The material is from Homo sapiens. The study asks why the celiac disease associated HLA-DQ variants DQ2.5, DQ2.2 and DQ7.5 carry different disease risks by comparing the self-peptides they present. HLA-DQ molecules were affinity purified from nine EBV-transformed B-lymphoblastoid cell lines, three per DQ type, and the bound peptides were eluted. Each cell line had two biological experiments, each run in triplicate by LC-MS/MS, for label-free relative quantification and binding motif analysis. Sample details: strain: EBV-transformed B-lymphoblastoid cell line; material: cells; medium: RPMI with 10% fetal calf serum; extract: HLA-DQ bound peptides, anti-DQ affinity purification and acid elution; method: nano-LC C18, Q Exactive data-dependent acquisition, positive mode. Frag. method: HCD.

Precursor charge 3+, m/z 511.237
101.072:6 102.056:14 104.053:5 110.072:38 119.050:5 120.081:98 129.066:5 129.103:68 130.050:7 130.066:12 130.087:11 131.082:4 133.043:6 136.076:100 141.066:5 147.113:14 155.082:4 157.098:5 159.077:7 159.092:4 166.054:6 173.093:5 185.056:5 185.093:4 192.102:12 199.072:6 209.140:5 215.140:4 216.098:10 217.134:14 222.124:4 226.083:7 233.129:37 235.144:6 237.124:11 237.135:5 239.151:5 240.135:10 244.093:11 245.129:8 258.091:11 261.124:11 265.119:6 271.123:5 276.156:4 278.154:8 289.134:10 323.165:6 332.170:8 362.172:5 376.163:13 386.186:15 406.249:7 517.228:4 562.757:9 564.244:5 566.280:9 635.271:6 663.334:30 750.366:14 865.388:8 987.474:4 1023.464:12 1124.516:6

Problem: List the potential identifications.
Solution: FPYTGTDSPC(cam)KMK
Certainty: secure, 99%

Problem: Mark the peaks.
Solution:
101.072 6 none
102.056 14 none
104.053 5 imm(M)
110.072 38 none
119.050 5 none
120.081 98 imm(F)
129.066 5 none
129.103 68 y1-H2O
130.050 7 none
130.066 12 none
130.087 11 y1-NH3
131.082 4 internal-TG-CO
133.043 6 imm(C(cam))
136.076 100 imm(Y)
141.066 5 internal-TG-H2O
147.113 14 y1
155.082 4 none
157.098 5 internal-SP-CO
159.077 7 internal-TG
159.092 4 none
166.054 6 none
173.093 5 none
185.056 5 none
185.093 4 internal-SP
192.102 12 none
199.072 6 none
209.140 5 none
215.140 4 none
216.098 10 none
217.134 14 a2
222.124 4 none
226.083 7 none
233.129 37 none
235.144 6 none
237.124 11 internal-YT-CO
237.135 5 none
239.151 5 none
240.135 10 none
244.093 11 none
245.129 8 b2
258.091 11 internal-PC(cam)
261.124 11 y2-NH3
265.119 6 internal-YT
271.123 5 none
276.156 4 none
278.154 8 y2
289.134 10 internal-C(cam)K
323.165 6 none
332.170 8 y5++
362.172 5 internal-PYT
376.163 13 none
386.186 15 internal-PC(cam)K
406.249 7 y3
517.228 4 internal-PC(cam)KM
562.757 9 y10++
564.244 5 none
566.280 9 y4
635.271 6 internal-PYTGTD
663.334 30 y5
750.366 14 y6
865.388 8 y7
987.474 4 none
1023.464 12 y9
1124.516 6 y10

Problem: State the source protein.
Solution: Dipeptidyl peptidase 1 (CTSC, P53634), residues 322 to 334.

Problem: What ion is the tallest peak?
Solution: Peak m/z 136.076 -> imm(Y): the immonium ion of tyrosine.

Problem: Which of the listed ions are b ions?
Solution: b2.

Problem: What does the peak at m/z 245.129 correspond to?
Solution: Ion b2 is the peak at m/z 245.129: the first 2 residues (FP), charge 1+.